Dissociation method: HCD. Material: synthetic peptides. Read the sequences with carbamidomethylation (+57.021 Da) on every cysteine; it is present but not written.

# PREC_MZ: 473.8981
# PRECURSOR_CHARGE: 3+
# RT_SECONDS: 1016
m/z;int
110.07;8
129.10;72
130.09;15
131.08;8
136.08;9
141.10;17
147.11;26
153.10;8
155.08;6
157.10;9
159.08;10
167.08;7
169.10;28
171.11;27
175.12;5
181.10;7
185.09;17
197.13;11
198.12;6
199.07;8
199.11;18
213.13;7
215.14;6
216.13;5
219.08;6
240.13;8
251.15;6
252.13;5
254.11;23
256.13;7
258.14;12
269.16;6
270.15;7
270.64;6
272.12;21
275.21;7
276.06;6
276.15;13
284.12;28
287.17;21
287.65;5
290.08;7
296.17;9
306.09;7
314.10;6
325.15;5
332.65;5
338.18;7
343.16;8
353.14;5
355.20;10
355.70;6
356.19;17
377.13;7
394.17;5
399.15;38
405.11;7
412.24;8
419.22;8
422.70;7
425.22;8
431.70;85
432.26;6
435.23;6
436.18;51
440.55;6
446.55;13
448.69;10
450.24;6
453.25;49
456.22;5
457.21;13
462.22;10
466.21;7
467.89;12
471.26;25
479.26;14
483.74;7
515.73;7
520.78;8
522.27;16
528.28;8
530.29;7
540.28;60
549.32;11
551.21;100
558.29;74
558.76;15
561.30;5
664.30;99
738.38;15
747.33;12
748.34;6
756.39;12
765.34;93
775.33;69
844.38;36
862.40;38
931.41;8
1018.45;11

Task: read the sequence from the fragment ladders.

The precursor ion at m/z 473.8981 carries charge 3+, so its neutral mass is 1418.672 Da.

Series: y; read from: C-terminus; start: water plus a proton (19.018):
y1 147.11: +128.09 = K
y2 276.15: +129.04 = E
y3 436.18: +160.03 = C(+57.02)
y4 551.21: +115.03 = D
y5 664.30: +113.09 = L/I
y6 765.34: +101.04 = T
y7 862.40: +97.06 = P
Going from the last y ion to the whole peptide (MH+): 557.28 = an unread stretch

b series, reading in from the N-terminus, initial value a proton (1.007):
b2 216.13: +215.12 = a mass that would fit K + S
b3 287.17: +71.04 = A
b5 471.26: +184.09 = a mass that would fit P + S
b6 558.29: +87.03 = S
b8 756.39: +198.10 = a mass that would fit P + T

Together the steps give {215.12}A{184.09}SPTLDCEK, with each open stretch written as its mass. Mass does not tell L from I, so L stands for either.

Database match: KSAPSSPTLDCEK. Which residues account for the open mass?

The gap of 215.12 is KS, calculated 215.127.
The gap of 184.09 is PS, calculated 184.085.
Calculated mass 1418.671 Da; observed 1418.672 Da.

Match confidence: secure, 99%
Assigned peaks: y(1) +K = 147.11, y(2) +E = 276.15, y(3) +C = 436.18, y(4) +D = 551.21, y(5) +L = 664.30, y(5)^2 = 332.65, y(6) +T = 765.34, y(7) +P = 862.40, y(7)^2 = 431.70, b(2) +KS = 216.13, b(3) +A = 287.17, b(5) +PS = 471.26, b(6) +S = 558.29, b(8) +PT = 756.39, y(1)-H2O = 129.10, y(1)-NH3 = 130.09, y(2)-H2O = 258.14, y(6)-H2O = 747.33, y(7)-H2O = 844.38, y(7)-H2O^2 = 422.70, y(8)-H2O = 931.41, y(8)-H2O^2 = 466.21, y(9)-H2O = 1018.45, b(2)-H2O = 198.12, b(2)-NH3 = 199.11, b(3)-H2O = 269.16, b(3)-NH3 = 270.15, b(5)-H2O = 453.25, b(6)-H2O = 540.28, b(6)-H2O^2 = 270.64, b(8)-H2O = 738.38, b(10)-H2O^2 = 483.74, a(6) = 530.29, precursor-H2O^3 = 467.89, SA-CO internal = 131.08, AP-CO internal = 141.10, PS-CO internal = 157.10, SA internal = 159.08, PS-H2O internal = 167.08, AP internal = 169.10, PS internal = 185.09, TL-H2O internal = 197.13, TL internal = 215.14, PSS-H2O internal = 254.11, SAP internal = 256.13, PSS internal = 272.12, DC internal = 276.06, CE internal = 290.08, SAPS internal = 343.16, DCE internal = 405.11